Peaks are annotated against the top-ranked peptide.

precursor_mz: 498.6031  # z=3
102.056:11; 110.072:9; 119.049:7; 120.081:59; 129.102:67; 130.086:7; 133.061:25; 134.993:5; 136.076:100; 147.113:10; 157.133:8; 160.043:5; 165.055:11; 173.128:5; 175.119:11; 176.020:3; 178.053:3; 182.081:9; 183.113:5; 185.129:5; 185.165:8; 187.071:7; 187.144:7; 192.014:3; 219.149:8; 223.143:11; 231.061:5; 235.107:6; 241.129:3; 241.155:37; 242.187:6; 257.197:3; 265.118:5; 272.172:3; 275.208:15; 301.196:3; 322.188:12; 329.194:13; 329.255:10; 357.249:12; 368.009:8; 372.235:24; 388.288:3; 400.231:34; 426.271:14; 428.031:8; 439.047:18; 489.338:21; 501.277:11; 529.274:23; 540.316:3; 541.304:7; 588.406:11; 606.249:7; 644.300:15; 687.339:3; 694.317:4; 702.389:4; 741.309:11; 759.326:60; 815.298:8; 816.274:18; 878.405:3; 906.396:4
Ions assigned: {"y1 +K": 147.113, "y2 +K": 275.208, "y3 +L": 388.288, "y4 +T": 489.338, "y5 +V": 588.406, "b3 +RTA": 329.194, "b4 +A": 400.231, "b5 +E": 529.274, "b6 +N[Deamidated]": 644.300, "b7 +D": 759.326, "b8 +F": 906.396, "y1-H2O": 129.102, "y1-NH3": 130.086, "y2-H2O": 257.197, "b2-NH3": 241.129, "b7-H2O": 741.309, "a3": 301.196, "a4": 372.235, "a5": 501.277, "a8": 878.405, "imm(E)": 102.056, "imm(F)": 120.081}
Possible peptides:
1. RTAAEN[Deamidated]DFVTLKK | 99%
Mods: deamidation on N6; Molecular formula: C65H108N18O22; Calculated mass: 1492.7886 Da; Share of listed intensity explained: 48%; Cleavages seen: 10 of 12; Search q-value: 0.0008; Organism: Homo sapiens; Observed mass: 1492.787 Da

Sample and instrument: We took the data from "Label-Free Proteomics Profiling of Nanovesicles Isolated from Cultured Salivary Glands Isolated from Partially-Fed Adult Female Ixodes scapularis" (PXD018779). Sample organism: Ixodes scapularis. Sample conditions: material: salivary gland extracellular vesicles; time: partially fed adult female, 24 hours ex vivo culture; medium: L15C300 vesicle-free medium; extract: sucrose gradient vesicle fraction. Cleaved with trypsin. Acquisition instrument: Q Exactive HF.